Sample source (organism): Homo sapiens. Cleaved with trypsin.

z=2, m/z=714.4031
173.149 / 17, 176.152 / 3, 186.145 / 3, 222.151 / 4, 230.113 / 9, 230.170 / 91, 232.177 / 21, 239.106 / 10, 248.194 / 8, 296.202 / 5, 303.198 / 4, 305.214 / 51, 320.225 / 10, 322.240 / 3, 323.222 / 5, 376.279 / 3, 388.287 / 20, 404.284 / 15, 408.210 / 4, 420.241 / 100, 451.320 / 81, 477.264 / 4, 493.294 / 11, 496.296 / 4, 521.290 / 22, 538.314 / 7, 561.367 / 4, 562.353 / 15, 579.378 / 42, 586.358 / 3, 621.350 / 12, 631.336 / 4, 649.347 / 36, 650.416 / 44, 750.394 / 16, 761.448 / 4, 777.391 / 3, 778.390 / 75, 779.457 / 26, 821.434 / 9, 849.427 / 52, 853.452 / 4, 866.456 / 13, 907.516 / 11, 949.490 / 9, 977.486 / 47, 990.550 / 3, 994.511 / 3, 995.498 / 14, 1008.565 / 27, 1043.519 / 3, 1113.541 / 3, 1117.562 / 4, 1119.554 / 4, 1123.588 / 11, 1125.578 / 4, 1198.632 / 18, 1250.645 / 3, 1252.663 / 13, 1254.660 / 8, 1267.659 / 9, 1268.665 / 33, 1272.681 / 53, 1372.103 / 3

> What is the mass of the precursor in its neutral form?
1426.792 Da, calculated as (m/z − 1.00728) × 2.

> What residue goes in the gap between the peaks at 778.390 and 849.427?
Gap of 71.037 observed, consistent with residue mass 71.037 for alanine (A).

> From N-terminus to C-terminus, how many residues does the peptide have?
7 residues.

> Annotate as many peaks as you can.
451.320 = y1+, 579.378 = y2+, 650.416 = y3+, 779.457 = y4+, 907.516 = y5+, 1008.565 = y6+, 420.241 = b1+, 521.290 = b2+, 649.347 = b3+, 778.390 = b4+, 849.427 = b5+, 977.486 = b6+, 561.367 = y2-H2O+, 562.353 = y2-NH3+, 761.448 = y4-H2O+, 990.550 = y6-H2O+, 631.336 = b3-H2O+, 493.294 = a2+, 621.350 = a3+, 750.394 = a4+, 821.434 = a5+, 949.490 = a6+, 230.113 = internal-TQ, 305.214 = cleaved tag

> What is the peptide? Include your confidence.
[+304.2071]-DTQEAQK[+304.2071]
Posterior probability: 99%
Alternatives: none

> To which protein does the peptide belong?
Ras GTPase-activating-like protein IQGAP1 (IQGAP1, P46940), residues 616 to 622.

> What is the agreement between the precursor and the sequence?
The mass error is +0.2 ppm, as the calculated m/z is 714.4029.

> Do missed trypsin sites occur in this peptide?
Zero missed sites.